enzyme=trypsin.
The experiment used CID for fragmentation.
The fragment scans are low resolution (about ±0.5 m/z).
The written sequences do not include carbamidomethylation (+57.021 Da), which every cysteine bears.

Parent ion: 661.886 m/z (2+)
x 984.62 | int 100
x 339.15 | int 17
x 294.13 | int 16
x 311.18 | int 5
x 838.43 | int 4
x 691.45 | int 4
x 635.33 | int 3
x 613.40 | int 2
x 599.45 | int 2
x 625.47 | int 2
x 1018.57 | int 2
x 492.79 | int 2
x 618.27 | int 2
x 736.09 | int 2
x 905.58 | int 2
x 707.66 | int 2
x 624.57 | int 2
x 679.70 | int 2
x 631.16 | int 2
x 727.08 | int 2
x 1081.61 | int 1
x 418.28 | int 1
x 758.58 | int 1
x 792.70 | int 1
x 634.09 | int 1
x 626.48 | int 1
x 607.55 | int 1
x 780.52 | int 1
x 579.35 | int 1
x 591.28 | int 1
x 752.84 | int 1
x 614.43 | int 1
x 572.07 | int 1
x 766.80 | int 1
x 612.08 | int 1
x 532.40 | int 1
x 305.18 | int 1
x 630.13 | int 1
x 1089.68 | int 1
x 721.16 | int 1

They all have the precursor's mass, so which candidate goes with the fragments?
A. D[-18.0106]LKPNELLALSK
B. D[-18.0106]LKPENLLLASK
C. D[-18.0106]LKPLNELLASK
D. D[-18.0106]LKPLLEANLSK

B. Count the b and y ions that match: 9 for A, 12 for B, 10 for C and 6 for D.

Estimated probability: 90%
Fragment matches:
* 311.18 = a3
* 339.15 = b3
* 613.40 = y11++
* 984.62 = y9